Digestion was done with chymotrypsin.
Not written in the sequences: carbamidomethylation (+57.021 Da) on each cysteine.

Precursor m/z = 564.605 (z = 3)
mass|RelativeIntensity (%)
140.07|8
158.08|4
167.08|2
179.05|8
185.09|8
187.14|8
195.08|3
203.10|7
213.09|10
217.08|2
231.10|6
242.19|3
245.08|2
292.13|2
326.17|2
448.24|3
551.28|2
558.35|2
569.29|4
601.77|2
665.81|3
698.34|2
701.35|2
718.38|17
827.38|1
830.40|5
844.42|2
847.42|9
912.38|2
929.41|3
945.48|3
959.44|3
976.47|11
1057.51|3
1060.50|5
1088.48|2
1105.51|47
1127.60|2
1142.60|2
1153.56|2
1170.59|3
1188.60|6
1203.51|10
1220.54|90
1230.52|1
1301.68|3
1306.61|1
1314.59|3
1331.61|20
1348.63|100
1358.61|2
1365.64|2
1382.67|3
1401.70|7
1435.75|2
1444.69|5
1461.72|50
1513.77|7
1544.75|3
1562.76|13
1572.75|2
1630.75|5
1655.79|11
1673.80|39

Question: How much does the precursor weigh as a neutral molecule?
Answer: In daltons, 1690.793, from (m/z − 1.00728) × 3.

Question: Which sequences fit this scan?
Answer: ETLKDEEENRRIC
ID confidence: confident, 99%
Could also be: none

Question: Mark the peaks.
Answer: 1348.63 = y10 | 1220.54 = y9 | 1461.72 = y11 | 1105.51 = y8 | 1331.61 = y10-NH3 | 718.38 = y5 | 1562.76 = y12 | 976.47 = y7 | 1203.51 = y9-NH3 | 213.09 = b2-H2O | 847.42 = y6 | 179.05 = y1 | 203.10 = a2 | 1513.77 = b12 | 231.10 = b2 | 1444.69 = y11-NH3 | 830.40 = y6-NH3 | 569.29 = b5-H2O | 448.24 = y3 | 959.44 = y7-NH3 | 242.19 = internal LK | 665.81 = y10-H2O 2+ | 1382.67 = b11-H2O | 1544.75 = y12-H2O | 1088.48 = b9 | 698.34 = b6-H2O | 245.08 = internal DE | 701.35 = y5-NH3 | 217.08 = internal DE-CO | 292.13 = y2 | 326.17 = b3-H2O | 601.77 = y9-H2O 2+ | 827.38 = b7-H2O

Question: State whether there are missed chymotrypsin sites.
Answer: 1, located after L3.

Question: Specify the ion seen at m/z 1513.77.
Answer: Assignment for m/z 1513.77: b12, i.e. the first 12 residues (ETLKDEEENRRI), charge 1+.